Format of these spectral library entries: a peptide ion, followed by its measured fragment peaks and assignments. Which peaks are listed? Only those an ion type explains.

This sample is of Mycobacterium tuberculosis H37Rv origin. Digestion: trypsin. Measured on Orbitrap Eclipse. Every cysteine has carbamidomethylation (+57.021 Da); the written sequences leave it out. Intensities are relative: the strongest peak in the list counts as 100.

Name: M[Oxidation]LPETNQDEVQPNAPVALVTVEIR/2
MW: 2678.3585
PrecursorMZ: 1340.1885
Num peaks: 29
158.091 5 y1-NH3
175.119 16 y1
199.108 8 int. PE-CO
227.103 18 int. PE
233.131 21 a2
243.111 5 int. NQ
244.091 5 int. QD
261.127 7 b2
283.139 9 int. PNA
288.204 28 y2
310.141 11 int. PET-H2O
328.151 18 int. PET
417.247 10 y3
442.192 9 int. PETN
550.303 8 int. PNAPVA
570.251 14 int. PETNQ
617.365 24 y5
684.299 6 b6-H2O
685.285 17 b6-NH3
716.429 18 y6
829.517 9 y7
900.552 20 y8
1096.674 39 y10
1167.706 12 y11
1361.787 10 y13-NH3
1378.807 100 y13
1489.838 13 y14-NH3
1506.862 7 y14
1507.854 8 y14 M+1
Certainty: 99%

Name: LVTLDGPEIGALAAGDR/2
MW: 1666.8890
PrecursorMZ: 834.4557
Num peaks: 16
158.092 6 y1-NH3
175.119 28 y1
185.165 16 a2
213.160 12 b2
296.198 11 b3-H2O
314.208 8 b3
418.206 5 y4
489.245 6 y5
730.392 36 y8
843.471 11 y9
1069.570 13 y11
1108.556 5 y12-H2O
1109.553 7 y12-NH3
1126.570 100 y12
1241.611 18 y13
1354.690 5 y14
Certainty: 98%

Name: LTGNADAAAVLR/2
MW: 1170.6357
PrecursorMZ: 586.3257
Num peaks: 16
175.118 22 y1
187.143 33 a2
197.128 12 b2-H2O
215.139 22 b2
254.149 9 b3-H2O
273.119 21 int. TGN
387.273 8 y3
458.310 13 y4
529.346 33 y5
600.384 46 y6
715.411 60 y7
786.448 34 y8
900.491 16 y9
940.485 13 y10-NH3
957.513 100 y10
1058.564 23 y11
Certainty: 99%